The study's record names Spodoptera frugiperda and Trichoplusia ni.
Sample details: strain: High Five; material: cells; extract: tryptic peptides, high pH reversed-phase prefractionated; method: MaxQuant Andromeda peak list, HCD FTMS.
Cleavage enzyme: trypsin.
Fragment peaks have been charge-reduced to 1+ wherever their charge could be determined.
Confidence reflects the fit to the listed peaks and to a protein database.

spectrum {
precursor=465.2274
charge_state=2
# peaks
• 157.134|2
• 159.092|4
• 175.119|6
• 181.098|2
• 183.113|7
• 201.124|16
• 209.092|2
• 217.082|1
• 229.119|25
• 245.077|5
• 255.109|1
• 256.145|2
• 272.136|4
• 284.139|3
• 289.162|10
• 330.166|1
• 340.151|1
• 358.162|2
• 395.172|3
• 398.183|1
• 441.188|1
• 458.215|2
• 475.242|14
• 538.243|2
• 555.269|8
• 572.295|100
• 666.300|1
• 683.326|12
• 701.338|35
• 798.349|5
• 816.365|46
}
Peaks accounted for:
* 159.092 = imm. W
* 175.119 = y1
* 201.124 = a2
* 217.082 = int DE-CO
* 229.119 = b2
* 245.077 = int DE
* 256.145 = int PW-CO
* 272.136 = y2-NH3
* 284.139 = int PW
* 289.162 = y2
* 330.166 = a3
* 340.151 = b3-H2O
* 358.162 = b3
* 398.183 = int PWN
* 458.215 = y3-NH3
* 475.242 = y3
* 555.269 = y4-NH3
* 572.295 = y4
* 683.326 = y5-H2O
* 701.338 = y5
* 798.349 = y6-H2O
* 816.365 = y6
Sequences that fit:
1. LDEPWNR (99%)
PTMs: none | Calculated monoisotopic mass: 928.4403 Da | Intensity explained: 94% | Precursor neutral mass: 928.440 Da | Order not fixed by the main ion series: none